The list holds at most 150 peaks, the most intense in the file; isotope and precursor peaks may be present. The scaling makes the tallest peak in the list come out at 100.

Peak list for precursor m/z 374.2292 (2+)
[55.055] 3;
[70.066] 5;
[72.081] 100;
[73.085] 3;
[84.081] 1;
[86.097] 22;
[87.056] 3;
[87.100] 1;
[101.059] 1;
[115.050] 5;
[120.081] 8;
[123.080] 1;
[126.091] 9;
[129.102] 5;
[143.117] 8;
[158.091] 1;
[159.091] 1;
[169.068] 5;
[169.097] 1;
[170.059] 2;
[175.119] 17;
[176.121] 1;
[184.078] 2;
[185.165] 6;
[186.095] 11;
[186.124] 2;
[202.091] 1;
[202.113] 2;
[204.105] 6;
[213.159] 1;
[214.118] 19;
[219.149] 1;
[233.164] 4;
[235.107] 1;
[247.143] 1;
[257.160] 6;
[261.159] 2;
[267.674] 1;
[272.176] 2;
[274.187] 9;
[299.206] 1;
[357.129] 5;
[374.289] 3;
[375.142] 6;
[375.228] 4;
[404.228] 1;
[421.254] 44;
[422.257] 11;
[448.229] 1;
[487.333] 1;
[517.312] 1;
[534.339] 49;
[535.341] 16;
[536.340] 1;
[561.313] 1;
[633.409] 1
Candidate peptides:
  GGVLFVR (very high, 99%)
Elemental formula: C35H58N10O8
Mass error: -0.1 ppm
Explained intensity: 79%
Backbone bonds with an ion: 5 of 6
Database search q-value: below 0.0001
Source protein: Large ribosomal subunit protein uL3 (rplC, A0A9R0NRA0)
Residues: 203-209
Protein's organism: Amycolatopsis mediterranei
Neutral mass: 746.444 Da
Fragment matches:
175.12 y1
274.19 y2
421.25 y3
534.34 y4
267.67 y4++
633.41 y5
115.05 b2
214.12 b3
158.09 y1-NH3
257.16 y2-NH3
404.23 y3-NH3
517.31 y4-NH3
87.06 a2
186.12 a3
185.17 internal-VL-CO
213.16 internal-VL
219.15 internal-FV-CO
233.16 internal-LF-CO
247.14 internal-FV
261.16 internal-LF
72.08 immonium V
86.10 immonium L/I
120.08 immonium F
73.09 immonium V M+1
87.10 immonium L/I M+1
176.12 y1 M+1
422.26 y3 M+1
535.34 y4 M+1
536.34 y4 M+2

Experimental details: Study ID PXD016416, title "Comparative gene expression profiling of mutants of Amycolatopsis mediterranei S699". The sample originates from Amycolatopsis mediterranei S699. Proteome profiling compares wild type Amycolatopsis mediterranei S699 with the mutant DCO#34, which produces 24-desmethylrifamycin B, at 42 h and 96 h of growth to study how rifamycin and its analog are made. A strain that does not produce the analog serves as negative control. Sample conditions: material: cells. Cleaved with trypsin. Data were collected on Q Exactive.